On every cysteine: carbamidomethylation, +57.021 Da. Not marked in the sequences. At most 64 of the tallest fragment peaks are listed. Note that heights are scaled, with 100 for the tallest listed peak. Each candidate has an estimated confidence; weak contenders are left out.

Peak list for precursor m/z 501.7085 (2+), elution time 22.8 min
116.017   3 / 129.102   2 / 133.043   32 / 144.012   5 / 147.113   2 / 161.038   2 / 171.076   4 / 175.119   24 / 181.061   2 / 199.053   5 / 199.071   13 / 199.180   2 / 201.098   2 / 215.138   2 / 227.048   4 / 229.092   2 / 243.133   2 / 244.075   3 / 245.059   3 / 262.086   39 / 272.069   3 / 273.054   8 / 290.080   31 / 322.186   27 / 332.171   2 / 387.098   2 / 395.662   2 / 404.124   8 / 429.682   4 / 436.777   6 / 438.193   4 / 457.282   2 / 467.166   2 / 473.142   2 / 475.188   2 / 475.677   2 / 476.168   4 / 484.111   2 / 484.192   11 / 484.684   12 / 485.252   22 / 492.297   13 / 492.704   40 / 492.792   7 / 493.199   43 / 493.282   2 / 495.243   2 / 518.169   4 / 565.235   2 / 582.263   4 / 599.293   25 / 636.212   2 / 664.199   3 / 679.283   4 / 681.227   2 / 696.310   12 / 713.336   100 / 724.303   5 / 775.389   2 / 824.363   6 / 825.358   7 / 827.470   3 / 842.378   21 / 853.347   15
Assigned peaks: 175.12: y1 +R, 322.19: y2 +F, 485.25: y3 +Y, 599.29: y4 +N, 713.34: y5 +N, 842.38: y6 +E, 290.08: b2 +CE, 404.12: b3 +N, 518.17: b4 +N, 681.23: b5 +Y, 582.26: y4-NH3, 696.31: y5-NH3, 824.36: y6-H2O, 825.36: y6-NH3, 272.07: b2-H2O, 387.10: b3-NH3, 664.20: b5-NH3, 133.04: a1, 262.09: a2, 492.70: parent-H2O++, 493.20: parent-NH3++, 201.10: int(NN-CO), 229.09: int(NN)
What it could be: {"CENNYFR": "very high"}
Formula: C42H59N13O14S
Precursor neutral mass: 1001.402 Da
Order not shown by the fragments: none

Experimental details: Recorded for this sample: run type: standard. Fragmentation used: HCD. The peptides are synthetic standards.